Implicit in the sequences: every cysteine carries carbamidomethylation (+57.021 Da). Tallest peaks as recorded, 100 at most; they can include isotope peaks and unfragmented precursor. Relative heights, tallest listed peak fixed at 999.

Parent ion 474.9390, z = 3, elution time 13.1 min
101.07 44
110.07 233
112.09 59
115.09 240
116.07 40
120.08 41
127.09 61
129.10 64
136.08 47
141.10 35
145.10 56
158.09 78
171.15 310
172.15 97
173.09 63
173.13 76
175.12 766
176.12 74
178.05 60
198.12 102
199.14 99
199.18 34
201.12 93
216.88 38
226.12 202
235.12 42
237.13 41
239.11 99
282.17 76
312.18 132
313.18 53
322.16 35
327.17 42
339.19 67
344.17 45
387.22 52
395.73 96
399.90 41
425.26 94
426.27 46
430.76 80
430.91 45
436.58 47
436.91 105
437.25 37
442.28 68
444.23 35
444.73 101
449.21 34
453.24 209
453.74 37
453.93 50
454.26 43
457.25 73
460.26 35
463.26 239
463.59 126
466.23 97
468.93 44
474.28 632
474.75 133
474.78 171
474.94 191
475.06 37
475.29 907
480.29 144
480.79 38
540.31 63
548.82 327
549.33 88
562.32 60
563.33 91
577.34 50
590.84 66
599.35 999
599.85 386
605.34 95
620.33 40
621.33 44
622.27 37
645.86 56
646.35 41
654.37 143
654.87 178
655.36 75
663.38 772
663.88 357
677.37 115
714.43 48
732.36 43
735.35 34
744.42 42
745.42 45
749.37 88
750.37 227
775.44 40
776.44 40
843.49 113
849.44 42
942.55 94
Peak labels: 599.35 (y10^2+); 663.38 (y11^2+); 175.12 (y1); 599.85 (y10^2+ iso1); 663.88 (y11^2+ iso1); 548.82 (y9^2+); 171.15 (internal VV-28); 110.07 (H immonium); 226.12 (b2); 474.94 (p^3+); 654.87 (y11-17^2+); 480.29 (y8^2+); 654.37 (y11-18^2+); 843.49 (y7-17); 198.12 (a2); 239.11 (internal TH); 199.14 (internal VV); 172.15 (internal VV-28 iso1); 605.34 (y5); 942.55 (y8-17); 549.33 (y9^2+ iso1); 430.76 (y7^2+); 158.09 (y1-17); 655.36 (y11-17^2+ iso1); 176.12 (y1 iso1); 442.28 (y4); 590.84 (y10-17^2+); 540.31 (y9-17^2+); 112.09 (R-17 immonium); 136.08 (Y immonium); 101.07 (Q immonium); 468.93 (p-18^3+); 744.42 (y6-17); 327.17 (b3); 237.13 (internal HV); 399.90 (y10^3+); 480.79 (y8^2+ iso1)
First choice: PQTHVVRYPVAR, 0.99
Chemical formula: C64H103N21O16; Precursor mass error: +4.2 ppm; Intensity explained: 53%; Backbone bonds with an ion: 8 of 11; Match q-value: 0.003; Neutral mass: 1421.795 Da; Cleavage: one end was not made by the enzyme

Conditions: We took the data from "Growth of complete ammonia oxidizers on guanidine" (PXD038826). Taxonomy: Candidatus Nitrospira inopinata. The sample was digested using trypsin. Instrument = Q Exactive HF; fragmentation = HCD.